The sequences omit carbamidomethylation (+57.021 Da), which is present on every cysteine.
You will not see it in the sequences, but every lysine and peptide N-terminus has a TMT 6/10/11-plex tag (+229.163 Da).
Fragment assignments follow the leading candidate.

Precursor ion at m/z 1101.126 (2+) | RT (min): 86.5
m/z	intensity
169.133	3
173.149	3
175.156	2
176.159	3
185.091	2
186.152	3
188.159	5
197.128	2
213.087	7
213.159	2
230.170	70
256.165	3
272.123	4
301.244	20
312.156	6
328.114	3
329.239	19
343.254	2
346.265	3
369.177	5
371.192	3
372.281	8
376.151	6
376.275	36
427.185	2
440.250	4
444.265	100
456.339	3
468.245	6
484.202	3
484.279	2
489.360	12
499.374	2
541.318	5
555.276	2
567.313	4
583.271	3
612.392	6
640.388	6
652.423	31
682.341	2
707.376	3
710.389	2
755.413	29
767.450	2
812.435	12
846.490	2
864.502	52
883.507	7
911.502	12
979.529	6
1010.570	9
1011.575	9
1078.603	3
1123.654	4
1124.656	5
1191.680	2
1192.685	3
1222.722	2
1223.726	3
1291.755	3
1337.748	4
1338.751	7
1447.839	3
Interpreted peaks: 376.275 (y1); 489.360 (y2); 652.423 (y3); 767.450 (y4); 864.502 (y5); 979.529 (y6); 1078.603 (y7); 1191.680 (y8); 329.239 (b1); 444.265 (b2); 541.318 (b3); 640.388 (b4); 755.413 (b5); 812.435 (b6); 911.502 (b7); 1010.570 (b8); 1123.654 (b9); 1222.722 (b10); 1337.748 (b11); 846.490 (y5-H2O); 301.244 (a1); 612.392 (a4); 883.507 (a7); 169.133 (internal PV-CO); 185.091 (internal DP-CO); 197.128 (internal PV); 213.087 (internal DP); 213.159 (internal VL); 256.165 (internal GVV); 272.123 (internal VDG); 312.156 (internal DPV); 328.114 (internal DPD); 369.177 (internal PVDG); 371.192 (internal VDGV); 376.151 (internal PDY); 427.185 (internal DPVD); 468.245 (internal PVDGV); 567.313 (internal PVDGVV); 230.170 (intact tag); 1011.575 (b8 isotope); 1124.656 (b9 isotope); 1192.685 (y8 isotope); 1223.726 (b10 isotope)
Proposed sequence: VDPVDGVVLVDPDYLK [0.99]
Modified residues: only the fixed ones
Formula: C96[13C]8H167N19[15N]2O30
Monoisotopic mass: 2200.2397 Da
Matched intensity: 89%
Backbone bonds with an ion: 15 of 15
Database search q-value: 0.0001
Residues whose order the peaks leave open: none

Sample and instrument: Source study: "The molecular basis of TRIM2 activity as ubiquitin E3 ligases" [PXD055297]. Species listed for the study: Homo sapiens and Mus musculus. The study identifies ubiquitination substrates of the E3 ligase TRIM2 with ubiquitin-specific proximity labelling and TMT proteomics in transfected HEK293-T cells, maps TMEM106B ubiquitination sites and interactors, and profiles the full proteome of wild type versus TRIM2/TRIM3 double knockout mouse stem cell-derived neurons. Recorded for this sample: method: TMT isobaric labelling, high pH reversed-phase fractionation, nanoLC-MS/MS DDA; fraction: fraction 11. The proteins had been digested by trypsin. Precursor fragmentation: HCD.